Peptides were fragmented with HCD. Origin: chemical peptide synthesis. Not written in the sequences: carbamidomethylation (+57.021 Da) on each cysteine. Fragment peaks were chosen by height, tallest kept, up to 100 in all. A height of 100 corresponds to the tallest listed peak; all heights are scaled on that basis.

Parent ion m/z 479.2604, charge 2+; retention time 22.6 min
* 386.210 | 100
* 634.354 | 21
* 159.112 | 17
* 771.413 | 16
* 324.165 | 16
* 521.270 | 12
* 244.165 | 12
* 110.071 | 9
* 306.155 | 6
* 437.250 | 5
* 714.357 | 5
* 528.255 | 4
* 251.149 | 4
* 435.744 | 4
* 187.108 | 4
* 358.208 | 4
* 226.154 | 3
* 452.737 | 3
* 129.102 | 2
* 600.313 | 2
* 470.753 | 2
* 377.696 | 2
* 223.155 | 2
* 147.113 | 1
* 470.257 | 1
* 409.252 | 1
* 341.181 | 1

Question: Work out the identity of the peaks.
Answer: immonium H 110.071 | y1-H2O 129.102 | y1 147.113 | a2 159.112 | b2 187.108 | internal-HL-CO 223.155 | y2-H2O 226.154 | y2 244.165 | internal-HL 251.149 | b3-H2O 306.155 | b3 324.165 | y3-NH3 341.181 | y3 358.208 | y6-NH3^2 377.696 | y6^2 386.210 | a4 409.252 | y7^2 435.744 | b4 437.250 | parent-H2O^2 470.257 | y4 521.270 | internal-HLYN 528.255 | b5 600.313 | y5 634.354 | b6 714.357 | y6 771.413

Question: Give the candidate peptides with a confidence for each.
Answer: SVHLYNPK
Reliability: confident

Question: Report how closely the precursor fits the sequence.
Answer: The calculated value is m/z 479.2613, and the resulting error is -1.8 ppm.

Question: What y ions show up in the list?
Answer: y1, y2, y3, y4, y5, y6 and y7.

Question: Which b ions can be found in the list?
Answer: b2, b3, b4, b5 and b6.

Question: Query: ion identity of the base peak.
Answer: The ion y6^2 gives the peak at m/z 386.210; it corresponds to the last 6 residues (HLYNPK), charge 2+.